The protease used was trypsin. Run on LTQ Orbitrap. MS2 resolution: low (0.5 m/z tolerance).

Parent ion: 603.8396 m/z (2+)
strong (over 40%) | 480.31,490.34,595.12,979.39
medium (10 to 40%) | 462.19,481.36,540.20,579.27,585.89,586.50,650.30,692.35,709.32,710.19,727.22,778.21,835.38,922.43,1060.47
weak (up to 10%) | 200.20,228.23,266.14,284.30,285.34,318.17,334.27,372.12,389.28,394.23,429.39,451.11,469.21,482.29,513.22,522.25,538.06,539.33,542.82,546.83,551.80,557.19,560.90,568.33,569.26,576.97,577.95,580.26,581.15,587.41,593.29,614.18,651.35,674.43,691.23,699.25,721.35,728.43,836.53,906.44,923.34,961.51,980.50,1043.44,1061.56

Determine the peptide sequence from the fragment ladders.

The 2+ precursor at m/z 603.8396 corresponds to a neutral mass of 1205.665 Da.

Reading from the C-terminal end, the y series starts at water plus a proton (19.018):
y? 480.31: +461.29 = an open gap
y? 593.29: +112.98 = L/I
y? 650.30: +57.01 = G
y? 721.35: +71.05 = A
y? 778.21: +56.86 = G
y? 835.38: +57.17 = G
y? 922.43: +87.05 = S
y? 979.39: +56.96 = G
What remains between the final y ion and the whole peptide (MH+)? 227.28 = perhaps A + R, or K/Q + V, or L/I + N (order unknown)

Stepping through the b ions from the N-terminus, beginning from a proton (1.007):
b2 228.23: +227.22 = perhaps A + R, or K/Q + V, or L/I + N (order unknown)
b4 372.12: +143.89 = perhaps G + S (order unknown)
b? 557.19: +185.07 = perhaps A + N, or G + K/Q (order unknown)
b? 614.18: +56.99 = G
b? 727.22: +113.04 = L/I
b? 1060.47: +333.25 = perhaps F + W, or M(+15.99) + W (order unknown)
The last b ion falls 128.19 short of MH+ minus water, which corresponds to K/Q

Putting the steps together: {227.22}GSGGAGL{333.25}(K/Q). This is not a full sequence. Mass does not tell L from I, so L stands for either.

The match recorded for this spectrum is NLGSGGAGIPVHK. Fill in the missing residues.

227.22 = NL (calculated 227.127)
333.25 = PVH (calculated 333.180)
Its calculated mass is 1205.652 Da, and the precursor gives 1205.665.

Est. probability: 99%
What each peak is: a2 at 200.20, b2 at 228.23, y2-H2O at 266.14, b4 at 372.12, y4-H2O or y10(2+) at 462.19, b6-NH3 at 469.21, y4 at 480.31, y4 M+1 at 481.36, y11(2+) at 490.34, b7-NH3 at 540.20, y12(2+) at 546.83, b7 at 557.19, y5 at 593.29, prec-H2O(2+) at 595.12, b8 at 614.18, y6 at 650.30, y6 M+1 at 651.35, a9 at 699.25, b9-H2O at 709.32, y7 at 721.35, b9 at 727.22, y8 at 778.21, y9 at 835.38, y9 M+1 at 836.53, b11-NH3 at 906.44, y10 at 922.43, y11-H2O at 961.51, y11 at 979.39, y11 M+1 at 980.50, b12-NH3 at 1043.44, b12 at 1060.47, b12 M+1 at 1061.56